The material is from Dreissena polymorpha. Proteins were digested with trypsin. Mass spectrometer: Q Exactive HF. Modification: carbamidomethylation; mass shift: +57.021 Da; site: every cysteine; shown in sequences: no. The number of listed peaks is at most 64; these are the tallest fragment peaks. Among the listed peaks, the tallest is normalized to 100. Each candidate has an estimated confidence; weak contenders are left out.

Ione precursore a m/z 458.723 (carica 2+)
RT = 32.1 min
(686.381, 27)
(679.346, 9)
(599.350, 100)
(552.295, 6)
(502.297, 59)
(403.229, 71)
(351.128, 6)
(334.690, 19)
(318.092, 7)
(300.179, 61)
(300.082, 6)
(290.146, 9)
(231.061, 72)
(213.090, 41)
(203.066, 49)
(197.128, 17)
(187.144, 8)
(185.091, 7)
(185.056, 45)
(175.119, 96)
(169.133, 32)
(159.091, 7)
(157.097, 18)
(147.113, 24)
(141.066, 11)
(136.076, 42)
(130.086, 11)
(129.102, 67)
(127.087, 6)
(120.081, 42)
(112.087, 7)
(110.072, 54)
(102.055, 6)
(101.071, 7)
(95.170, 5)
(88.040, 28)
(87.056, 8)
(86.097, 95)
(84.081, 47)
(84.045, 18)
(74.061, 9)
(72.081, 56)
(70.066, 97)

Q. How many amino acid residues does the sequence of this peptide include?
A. 8 residues long.

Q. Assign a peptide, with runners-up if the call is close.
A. DDSPVLDR 99%

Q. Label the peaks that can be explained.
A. 70.07 -> imm P; 72.08 -> imm V; 86.10 -> imm L/I; 88.04 -> a1; 112.09 -> imm R-NH3; 157.10 -> int. SP-CO; 169.13 -> int. PV-CO; 175.12 -> y1; 185.09 -> int. SP; 197.13 -> int. PV; 203.07 -> a2; 231.06 -> b2; 290.15 -> y2; 300.08 -> b3-H2O; 300.18 -> y5++; 318.09 -> b3; 334.69 -> y6-H2O++; 403.23 -> y3; 502.30 -> y4; 599.35 -> y5; 686.38 -> y6

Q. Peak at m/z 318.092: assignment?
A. m/z 318.092 is labelled b3, which refers to the first 3 residues (DDS), charge 1+.

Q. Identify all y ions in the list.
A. y1, y2, y3, y4, y5 and y6.

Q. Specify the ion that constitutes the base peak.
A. Peak at m/z 599.350, assigned y5: the last 5 residues (PVLDR), charge 1+.